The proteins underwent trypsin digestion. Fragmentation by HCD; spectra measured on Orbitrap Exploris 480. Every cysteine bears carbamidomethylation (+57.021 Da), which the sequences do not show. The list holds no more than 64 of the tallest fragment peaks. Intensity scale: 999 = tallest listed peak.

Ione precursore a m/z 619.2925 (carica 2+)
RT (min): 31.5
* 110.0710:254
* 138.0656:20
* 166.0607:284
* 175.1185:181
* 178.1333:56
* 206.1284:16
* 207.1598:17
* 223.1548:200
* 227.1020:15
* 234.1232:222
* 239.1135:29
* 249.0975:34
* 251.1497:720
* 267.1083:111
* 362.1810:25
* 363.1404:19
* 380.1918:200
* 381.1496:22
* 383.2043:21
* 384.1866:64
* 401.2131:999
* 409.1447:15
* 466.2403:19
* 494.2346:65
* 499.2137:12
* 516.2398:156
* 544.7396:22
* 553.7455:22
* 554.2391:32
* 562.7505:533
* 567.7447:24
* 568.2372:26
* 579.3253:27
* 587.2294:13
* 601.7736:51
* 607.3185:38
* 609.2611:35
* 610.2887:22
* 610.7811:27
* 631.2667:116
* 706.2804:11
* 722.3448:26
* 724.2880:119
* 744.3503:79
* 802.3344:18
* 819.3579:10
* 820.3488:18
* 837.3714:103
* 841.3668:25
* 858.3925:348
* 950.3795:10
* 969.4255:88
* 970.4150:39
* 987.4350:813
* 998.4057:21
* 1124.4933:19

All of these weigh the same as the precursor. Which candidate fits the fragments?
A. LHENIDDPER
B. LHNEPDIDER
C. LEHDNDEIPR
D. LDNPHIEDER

LHENIDDPER, labeled A. Counting the matched b and y ions gives 15 for A, 7 for B, 7 for C and 3 for D.

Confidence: good, 90%
Other possibilities: IHENIDDPER (speculative, 10%)
Assignments (top candidate):
imm(H) 110.0710
y1 175.1185
a2 223.1548
internal PE 227.1020
internal HE-CO 239.1135
internal HE-H2O 249.0975
b2 251.1497
internal HE 267.1083
b3-H2O 362.1810
internal HEN-H2O 363.1404
b3 380.1918
internal HEN 381.1496
y3-H2O 383.2043
y3-NH3 384.1866
y3 401.2131
a4 466.2403
b4 494.2346
y4-NH3 499.2137
y4 516.2398
y9-H2O^2+ 553.7455
y9-NH3^2+ 554.2391
y9^2+ 562.7505
a5 579.3253
b5 607.3185
parent-H2O^2+ 610.2887
parent-NH3^2+ 610.7811
y5 631.2667
b6 722.3448
y6 744.3503
b7-H2O 819.3579
b7-NH3 820.3488
b7 837.3714
y7-NH3 841.3668
y7 858.3925
y8-H2O 969.4255
y8-NH3 970.4150
y8 987.4350
y9 1124.4933